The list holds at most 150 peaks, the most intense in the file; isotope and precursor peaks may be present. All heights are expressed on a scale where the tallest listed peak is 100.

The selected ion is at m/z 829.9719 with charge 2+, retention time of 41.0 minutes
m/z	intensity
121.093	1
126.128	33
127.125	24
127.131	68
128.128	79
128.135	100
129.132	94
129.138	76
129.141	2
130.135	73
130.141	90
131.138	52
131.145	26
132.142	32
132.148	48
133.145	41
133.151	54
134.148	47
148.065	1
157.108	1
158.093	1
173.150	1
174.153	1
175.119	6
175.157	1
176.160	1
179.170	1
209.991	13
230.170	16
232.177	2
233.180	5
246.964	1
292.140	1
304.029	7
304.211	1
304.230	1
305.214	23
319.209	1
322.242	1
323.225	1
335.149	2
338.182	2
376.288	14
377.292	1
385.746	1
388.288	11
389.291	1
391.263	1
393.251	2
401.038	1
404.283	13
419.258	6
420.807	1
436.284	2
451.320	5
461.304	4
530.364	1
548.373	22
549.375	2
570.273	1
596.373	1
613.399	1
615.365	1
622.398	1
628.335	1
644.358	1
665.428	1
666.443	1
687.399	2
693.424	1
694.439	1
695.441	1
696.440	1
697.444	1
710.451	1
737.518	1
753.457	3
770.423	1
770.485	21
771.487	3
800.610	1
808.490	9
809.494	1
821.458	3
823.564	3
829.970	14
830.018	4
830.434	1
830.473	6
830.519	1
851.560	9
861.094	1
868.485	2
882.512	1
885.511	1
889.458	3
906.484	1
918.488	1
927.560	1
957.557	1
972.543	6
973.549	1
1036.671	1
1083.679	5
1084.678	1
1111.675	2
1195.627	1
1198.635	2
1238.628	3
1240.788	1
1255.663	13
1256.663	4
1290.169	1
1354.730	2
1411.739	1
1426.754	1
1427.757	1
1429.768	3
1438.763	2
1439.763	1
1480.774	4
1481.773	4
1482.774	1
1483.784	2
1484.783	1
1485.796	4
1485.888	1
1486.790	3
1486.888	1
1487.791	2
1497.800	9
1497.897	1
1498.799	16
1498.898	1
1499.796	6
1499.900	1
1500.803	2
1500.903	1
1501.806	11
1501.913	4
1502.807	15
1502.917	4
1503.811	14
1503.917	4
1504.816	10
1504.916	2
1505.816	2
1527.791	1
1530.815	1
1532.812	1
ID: [+304.2071]-VGPESDK[+304.2071]YR
Conf.: 0.99
Competing matches: -
Molecular formula: C61[13C]14H121N15[15N]4O22; Theoretical neutral mass: 1657.9285 Da; Mass error: +0.5 ppm; Explained intensity: 77%; Backbone bonds with an ion: 7 of 8; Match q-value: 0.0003; Protein: Fibrinogen gamma chain (Fgg, P02680); Organism: Rattus norvegicus; Neutral mass: 1657.929 Da
Ions assigned: 175.119 (y1); 338.182 (y2); 770.485 (y3); 885.511 (y4); 972.543 (y5); 1198.635 (y7); 1255.663 (y8); 628.335 (y8^2+); 404.283 (b1); 461.304 (b2); 687.399 (b4); 889.458 (b6); 157.108 (y1-H2O); 158.093 (y1-NH3); 753.457 (y3-NH3); 868.485 (y4-NH3); 1238.628 (y8-NH3); 376.288 (a1); 530.364 (a3); 821.458 (parent-NH3^2+); 829.970 (parent^2+); 305.214 (intact tag); 126.128 (reporter); 127.125 (reporter); 127.131 (reporter); 128.128 (reporter); 128.135 (reporter); 129.132 (reporter); 129.138 (reporter); 129.141 (reporter); 130.135 (reporter); 130.141 (reporter); 131.138 (reporter); 131.145 (reporter); 132.142 (reporter); 132.148 (reporter); 133.145 (reporter); 133.151 (reporter); 134.148 (reporter); 377.292 (a1 M+1); 771.487 (y3 M+1); 830.473 (parent^2+ M+1); 973.549 (y5 M+1); 1256.663 (y8 M+1)

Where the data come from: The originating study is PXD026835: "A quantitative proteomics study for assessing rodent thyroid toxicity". Source species: Rattus norvegicus. Sample conditions: strain: Wistar (RjHan:WI), male; material: liver; fraction: 1. Cleaved with trypsin. The spectra come from Q Exactive HF, and fragmentation was by HCD.